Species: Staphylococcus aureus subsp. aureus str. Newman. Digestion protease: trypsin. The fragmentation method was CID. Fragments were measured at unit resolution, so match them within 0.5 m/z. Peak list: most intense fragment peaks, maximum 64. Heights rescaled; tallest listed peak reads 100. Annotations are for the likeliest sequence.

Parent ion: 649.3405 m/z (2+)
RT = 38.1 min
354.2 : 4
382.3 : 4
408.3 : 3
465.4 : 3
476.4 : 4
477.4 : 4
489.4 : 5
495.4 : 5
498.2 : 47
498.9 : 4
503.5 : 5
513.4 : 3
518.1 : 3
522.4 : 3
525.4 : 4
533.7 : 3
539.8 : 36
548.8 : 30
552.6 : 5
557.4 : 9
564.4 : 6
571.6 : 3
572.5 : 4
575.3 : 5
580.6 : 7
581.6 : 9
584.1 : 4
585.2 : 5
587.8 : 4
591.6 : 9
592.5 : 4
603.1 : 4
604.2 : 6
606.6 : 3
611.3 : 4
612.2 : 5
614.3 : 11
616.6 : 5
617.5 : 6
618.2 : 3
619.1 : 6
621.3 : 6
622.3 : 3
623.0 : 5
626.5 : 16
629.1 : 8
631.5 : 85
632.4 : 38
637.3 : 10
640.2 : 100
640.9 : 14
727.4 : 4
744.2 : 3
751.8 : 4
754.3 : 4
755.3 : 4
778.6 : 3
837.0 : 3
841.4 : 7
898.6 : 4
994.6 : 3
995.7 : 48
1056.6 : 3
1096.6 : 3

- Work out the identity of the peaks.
  precursor-H2O²⁺ 640.2
y9 995.7
y9²⁺ 498.2
y10²⁺ 548.8
y5 626.5
b4-H2O 382.3
y4 525.4
y8 898.6

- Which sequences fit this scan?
  SNTPGNTTQVLR[Label:13C(6)15N(4)]
Confidence in the match: 0.99